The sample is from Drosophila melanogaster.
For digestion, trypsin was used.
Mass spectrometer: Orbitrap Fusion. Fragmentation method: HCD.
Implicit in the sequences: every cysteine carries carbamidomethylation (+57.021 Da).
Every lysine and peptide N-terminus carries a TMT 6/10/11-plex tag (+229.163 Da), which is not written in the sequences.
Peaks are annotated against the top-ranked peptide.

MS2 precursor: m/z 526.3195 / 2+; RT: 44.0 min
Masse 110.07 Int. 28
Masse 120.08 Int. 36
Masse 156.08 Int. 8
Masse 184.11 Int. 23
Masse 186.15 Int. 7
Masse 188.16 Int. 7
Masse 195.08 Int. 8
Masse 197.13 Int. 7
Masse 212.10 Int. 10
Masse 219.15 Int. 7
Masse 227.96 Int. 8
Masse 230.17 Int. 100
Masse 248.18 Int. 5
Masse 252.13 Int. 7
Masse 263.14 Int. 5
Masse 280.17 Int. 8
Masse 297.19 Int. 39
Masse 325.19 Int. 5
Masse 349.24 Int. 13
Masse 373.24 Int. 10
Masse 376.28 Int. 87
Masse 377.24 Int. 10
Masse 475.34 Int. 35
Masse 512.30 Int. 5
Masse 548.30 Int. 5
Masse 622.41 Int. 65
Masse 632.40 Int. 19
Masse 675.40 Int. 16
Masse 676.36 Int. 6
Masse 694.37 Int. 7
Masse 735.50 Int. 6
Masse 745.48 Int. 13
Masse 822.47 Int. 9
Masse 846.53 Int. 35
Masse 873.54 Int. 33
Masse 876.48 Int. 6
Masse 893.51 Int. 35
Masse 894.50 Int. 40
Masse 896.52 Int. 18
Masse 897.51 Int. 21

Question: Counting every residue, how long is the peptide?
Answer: It has 7 residues.

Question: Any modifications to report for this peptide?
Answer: No.

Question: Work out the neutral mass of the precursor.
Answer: Using (m/z − 1.00728) × 2, the mass is 1050.624 Da.

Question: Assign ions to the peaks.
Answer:
whole tag: 230.17
y1: 376.28
Imm-F: 120.08
y6: 675.40
a1: 349.24
b1: 377.24
b6: 676.36
b4: 548.30

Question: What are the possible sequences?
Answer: FGGGAGK
How sure: 0.95